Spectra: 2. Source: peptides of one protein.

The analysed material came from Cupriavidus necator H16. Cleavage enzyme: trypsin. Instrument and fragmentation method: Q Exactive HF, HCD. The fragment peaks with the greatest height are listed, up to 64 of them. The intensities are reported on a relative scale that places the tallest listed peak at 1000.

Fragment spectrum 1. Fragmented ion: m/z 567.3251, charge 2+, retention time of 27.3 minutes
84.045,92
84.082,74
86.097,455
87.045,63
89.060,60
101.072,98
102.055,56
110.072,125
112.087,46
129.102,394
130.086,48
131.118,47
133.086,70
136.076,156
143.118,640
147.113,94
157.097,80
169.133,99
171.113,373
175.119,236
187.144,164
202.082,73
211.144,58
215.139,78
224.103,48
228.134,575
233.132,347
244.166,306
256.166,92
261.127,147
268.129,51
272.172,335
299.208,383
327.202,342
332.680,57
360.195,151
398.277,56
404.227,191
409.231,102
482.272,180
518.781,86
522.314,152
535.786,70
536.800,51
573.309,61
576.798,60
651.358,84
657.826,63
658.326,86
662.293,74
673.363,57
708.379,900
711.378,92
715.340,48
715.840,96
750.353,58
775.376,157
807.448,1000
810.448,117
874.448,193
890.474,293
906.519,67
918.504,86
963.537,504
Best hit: AVGVVGELHPR (secure, 99%)
Peak annotations: 807.45 (y7+), 708.38 (y6+), 143.12 (a2+), 228.13 (b3+), 963.54 (y9+), 86.10 (imm(L/I)), 129.10 (int(VG-CO)), 299.21 (a4+), 171.11 (b2+), 327.20 (b4+), 272.17 (y2+), 175.12 (y1+), 404.23 (y7++), 482.27 (y9++), 522.31 (y4+), 110.07 (imm(H)), 409.23 (y3+), 84.05 (imm(E-H2O)), 256.17 (int(VGV)), 651.36 (y5+), 157.10 (int(VG)), 906.52 (y8+), 102.06 (imm(E)), 112.09 (imm(R-NH3))

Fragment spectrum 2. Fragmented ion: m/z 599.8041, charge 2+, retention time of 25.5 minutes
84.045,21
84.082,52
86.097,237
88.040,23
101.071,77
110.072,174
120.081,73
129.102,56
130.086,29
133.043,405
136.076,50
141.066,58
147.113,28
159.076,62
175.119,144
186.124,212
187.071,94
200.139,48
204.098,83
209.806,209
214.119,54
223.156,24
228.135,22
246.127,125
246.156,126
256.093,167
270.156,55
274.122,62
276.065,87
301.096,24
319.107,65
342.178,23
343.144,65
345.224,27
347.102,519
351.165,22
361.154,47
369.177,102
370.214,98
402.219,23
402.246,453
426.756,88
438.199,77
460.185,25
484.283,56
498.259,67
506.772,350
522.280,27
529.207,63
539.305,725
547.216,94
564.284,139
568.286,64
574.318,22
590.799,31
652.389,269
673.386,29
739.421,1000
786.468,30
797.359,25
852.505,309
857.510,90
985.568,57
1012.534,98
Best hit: ADC(+57.02)LSIHGVAR (secure, 99%)
Peak annotations: 739.42 (y7+), 539.31 (y5+), 347.10 (b3+), 402.25 (y4+), 133.04 (imm(C(cam))), 506.77 (y9++), 852.51 (y8+), 652.39 (y6+), 86.10 (imm(L/I)), 110.07 (imm(H)), 175.12 (y1+), 564.28 (y10++), 246.16 (y2+), 246.13 (int(C(+57.02)L-CO)), 370.21 (y7++), 1012.53 (y9+), 547.22 (b5+), 187.07 (b2+), 426.76 (y8++), 276.07 (int(DC(+57.02))), 498.26 (y9-NH3++), 319.11 (a3+), 343.14 (int(C(+57.02)LS-H2O)), 529.21 (b5-H2O+), 274.12 (int(C(+57.02)L)), 159.08 (a2+), 270.16 (y5++), 361.15 (int(C(+57.02)LS)), 590.80 (precursor-H2O++), 522.28 (y5-NH3+), 345.22 (y3+), 460.19 (b4+), 797.36 (b7+), 88.04 (imm(D)), 228.14 (int(GVA))
Likely also present: NVQALVENLAK/2 at m/z 599.84, with 147.11 (y1+), 214.12 (b2+), 342.18 (b3+), 574.32 (y5+), 673.39 (y6+), 786.47 (y7+), 857.51 (y8+), 985.57 (y9+)

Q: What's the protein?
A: Phenylalanine--tRNA ligase beta subunit (pheT, Q0KBY8).

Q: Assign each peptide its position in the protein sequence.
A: ADCLSIHGVAR (174-184), AVGVVGELHPR (669-679).

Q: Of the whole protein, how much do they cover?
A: Coverage = 22/815 residues = 3%.